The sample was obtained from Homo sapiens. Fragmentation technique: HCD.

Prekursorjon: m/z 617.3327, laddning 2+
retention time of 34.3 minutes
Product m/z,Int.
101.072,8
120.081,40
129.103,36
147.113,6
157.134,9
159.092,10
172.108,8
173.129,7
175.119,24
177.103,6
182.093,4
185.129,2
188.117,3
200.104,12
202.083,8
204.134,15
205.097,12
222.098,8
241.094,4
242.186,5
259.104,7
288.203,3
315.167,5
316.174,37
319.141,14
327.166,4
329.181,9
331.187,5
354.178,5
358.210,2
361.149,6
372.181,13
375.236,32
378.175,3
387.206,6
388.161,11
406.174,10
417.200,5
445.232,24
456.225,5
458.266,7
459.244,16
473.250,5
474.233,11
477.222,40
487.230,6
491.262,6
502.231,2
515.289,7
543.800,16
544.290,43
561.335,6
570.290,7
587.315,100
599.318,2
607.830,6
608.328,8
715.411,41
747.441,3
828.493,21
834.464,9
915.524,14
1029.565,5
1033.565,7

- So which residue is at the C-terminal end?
  R = arginine.

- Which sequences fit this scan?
  FGNSLKPDSLR
Conf.: very high, 99%

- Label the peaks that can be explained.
  587.315  y5
715.411  y6
120.081  Imm-F
375.236  y3
175.119  y1
828.493  y7
543.800  y10++
915.524  y8
319.141  b3
205.097  b2
388.161  b4-H2O
406.174  b4
202.083  int NS
608.328  precursor-H2O++
259.104  int GNS
570.290  y5-NH3
515.289  y9++
458.266  y8++
177.103  a2
242.186  int LK
1029.565  y9
315.167  int NSL
241.094  int GNS-H2O
288.203  y2
378.175  a4
502.231  b5-NH3
358.210  y6++

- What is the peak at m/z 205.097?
  The annotation at m/z 205.097 is b2, which stands for the first 2 residues (FG), charge 1+.